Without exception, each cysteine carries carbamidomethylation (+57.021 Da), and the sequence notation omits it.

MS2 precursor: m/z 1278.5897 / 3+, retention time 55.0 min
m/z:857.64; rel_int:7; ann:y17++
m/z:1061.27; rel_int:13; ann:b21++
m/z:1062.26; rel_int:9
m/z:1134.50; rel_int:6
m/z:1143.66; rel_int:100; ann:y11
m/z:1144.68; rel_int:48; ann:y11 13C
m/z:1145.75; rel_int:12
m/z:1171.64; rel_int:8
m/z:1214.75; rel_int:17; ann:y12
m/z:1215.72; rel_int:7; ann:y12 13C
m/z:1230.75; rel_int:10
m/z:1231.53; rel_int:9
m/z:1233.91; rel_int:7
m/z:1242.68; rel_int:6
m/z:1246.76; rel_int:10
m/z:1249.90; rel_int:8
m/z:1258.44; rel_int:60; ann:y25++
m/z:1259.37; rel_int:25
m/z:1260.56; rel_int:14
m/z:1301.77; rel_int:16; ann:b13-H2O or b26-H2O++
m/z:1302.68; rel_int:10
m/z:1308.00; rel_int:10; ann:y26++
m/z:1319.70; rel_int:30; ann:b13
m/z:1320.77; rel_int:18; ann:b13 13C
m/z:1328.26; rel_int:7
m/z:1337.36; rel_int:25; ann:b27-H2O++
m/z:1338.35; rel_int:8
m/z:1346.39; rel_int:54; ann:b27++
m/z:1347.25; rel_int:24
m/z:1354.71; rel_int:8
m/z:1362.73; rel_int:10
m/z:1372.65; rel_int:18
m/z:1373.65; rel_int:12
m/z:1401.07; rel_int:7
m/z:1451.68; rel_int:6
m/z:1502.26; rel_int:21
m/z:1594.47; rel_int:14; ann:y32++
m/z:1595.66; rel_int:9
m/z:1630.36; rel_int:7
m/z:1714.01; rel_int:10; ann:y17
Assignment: ALEMMAGQTTDAVPSKESEGSPDTDAAPGPDTDVTLTK
Posterior probability: 0.60
Close rivals: nothing close

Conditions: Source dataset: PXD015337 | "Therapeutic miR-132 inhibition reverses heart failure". Source organism: Rattus norvegicus. Enzyme: trypsin. Instrument = Orbitrap Fusion Lumos. Low-resolution MS/MS; allow 0.5 m/z on fragment masses.